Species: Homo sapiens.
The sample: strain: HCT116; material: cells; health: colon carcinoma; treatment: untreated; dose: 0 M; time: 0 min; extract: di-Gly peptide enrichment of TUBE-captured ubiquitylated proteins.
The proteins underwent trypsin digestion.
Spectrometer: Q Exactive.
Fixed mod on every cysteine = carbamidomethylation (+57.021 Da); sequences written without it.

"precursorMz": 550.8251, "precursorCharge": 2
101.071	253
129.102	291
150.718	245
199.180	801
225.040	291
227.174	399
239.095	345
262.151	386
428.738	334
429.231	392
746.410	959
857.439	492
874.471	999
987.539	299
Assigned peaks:
  262.151 y(2)
  746.410 y(5)
  874.471 y(6)
  987.539 y(7)
  227.174 b(2)
  857.439 y(6)-17
  428.738 y(6)-18(2+)
  429.231 y(6)-17(2+)
  199.180 a(2)
  101.071 immonium Q
Potential peptides: {"ILQLK[+114.0429]ESR": "confident"}
Modifications: a diglycine remnant of ubiquitin on K5
Precursor mass error: +0.6 ppm
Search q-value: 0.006
Order not shown by the fragments: L4-E6, S7-R8